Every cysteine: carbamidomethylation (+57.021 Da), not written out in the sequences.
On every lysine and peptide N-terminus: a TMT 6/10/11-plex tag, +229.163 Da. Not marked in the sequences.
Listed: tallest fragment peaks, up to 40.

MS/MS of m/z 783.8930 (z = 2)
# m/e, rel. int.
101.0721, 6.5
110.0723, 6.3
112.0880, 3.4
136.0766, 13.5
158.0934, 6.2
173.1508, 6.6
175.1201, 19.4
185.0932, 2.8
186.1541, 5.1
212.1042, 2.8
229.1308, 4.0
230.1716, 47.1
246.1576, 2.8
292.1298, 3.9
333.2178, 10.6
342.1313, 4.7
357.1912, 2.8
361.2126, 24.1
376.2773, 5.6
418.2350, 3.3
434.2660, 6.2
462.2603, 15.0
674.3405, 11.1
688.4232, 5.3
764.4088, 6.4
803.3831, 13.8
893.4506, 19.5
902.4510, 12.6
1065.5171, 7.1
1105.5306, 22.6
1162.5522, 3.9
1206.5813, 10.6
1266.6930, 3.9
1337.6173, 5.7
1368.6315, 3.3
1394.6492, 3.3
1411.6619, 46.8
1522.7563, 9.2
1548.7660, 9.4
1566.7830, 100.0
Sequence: MTPDEVYQQAR
Chance of being right: 0.99
Next best: -
Modifications: only the fixed ones
Molecular formula: C64[13C]4H108N17[15N]O22S
Calculated mass: 1565.7711 Da
Share of listed intensity explained: 75%
Bond coverage: 8 of 10
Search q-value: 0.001
Species: Cupriavidus necator
Order taken from the database: P3-D4
Peak assignments: 175.1201 (y1) | 246.1576 (y2) | 764.4088 (y6) | 893.4506 (y7) | 1105.5306 (y9) | 1206.5813 (y10) | 361.2126 (b1) | 462.2603 (b2) | 674.3405 (b4) | 803.3831 (b5) | 902.4510 (b6) | 1065.5171 (b7) | 158.0934 (y1-NH3) | 229.1308 (y2-NH3) | 357.1912 (y3-NH3) | 333.2178 (a1) | 434.2660 (a2) | 1566.7830 (precursor) | 292.1298 (internal YQ) | 342.1313 (internal PDE) | 101.0721 (imm. Q) | 112.0880 (imm. R-NH3) | 136.0766 (imm. Y) | 230.1716 (cleaved tag)

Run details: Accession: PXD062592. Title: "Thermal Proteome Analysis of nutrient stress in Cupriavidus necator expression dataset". The sample was prepared from Cupriavidus necator H16. Experimental condition: strain: H16; material: cells. The digestion used trypsin. MS instrument: Q Exactive. Processing: isotope clusters collapsed and converted to charge 1; other peaks left as measured.